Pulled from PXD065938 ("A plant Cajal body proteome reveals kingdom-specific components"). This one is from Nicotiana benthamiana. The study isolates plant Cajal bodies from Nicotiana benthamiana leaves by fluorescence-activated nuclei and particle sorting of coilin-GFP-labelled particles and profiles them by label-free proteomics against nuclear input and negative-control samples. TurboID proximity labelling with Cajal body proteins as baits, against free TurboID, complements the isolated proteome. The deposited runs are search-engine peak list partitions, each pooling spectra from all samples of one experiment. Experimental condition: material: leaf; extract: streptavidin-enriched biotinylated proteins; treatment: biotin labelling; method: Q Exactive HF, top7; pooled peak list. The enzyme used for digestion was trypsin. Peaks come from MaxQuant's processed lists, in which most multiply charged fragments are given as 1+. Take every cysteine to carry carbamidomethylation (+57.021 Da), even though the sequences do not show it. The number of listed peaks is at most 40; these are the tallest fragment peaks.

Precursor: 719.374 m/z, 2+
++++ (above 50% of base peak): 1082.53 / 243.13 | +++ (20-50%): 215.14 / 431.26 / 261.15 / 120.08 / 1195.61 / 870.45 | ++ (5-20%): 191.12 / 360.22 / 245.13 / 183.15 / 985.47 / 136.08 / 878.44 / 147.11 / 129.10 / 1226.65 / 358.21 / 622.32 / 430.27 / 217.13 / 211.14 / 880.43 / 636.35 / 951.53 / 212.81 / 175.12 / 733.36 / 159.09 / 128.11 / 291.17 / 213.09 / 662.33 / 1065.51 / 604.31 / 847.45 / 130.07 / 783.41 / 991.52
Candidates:
  IELPDSFFNLSR, confident
Chemical formula: C66H100N16O20 | Share of listed intensity explained: 55% | Observed mass: 1436.733 Da | Order not shown by the fragments: I1-E2, F8-S11
Annotation:
  1082.53 y9
  243.13 b2
  215.14 a2
  120.08 immonium F
  1195.61 y10
  870.45 y7
  183.15 internal LP-CO
  985.47 y8
  358.21 y3-NH3
  211.14 internal LP
  636.35 y5
  175.12 y1
  213.09 internal PD
  1065.51 y9-NH3
  783.41 y6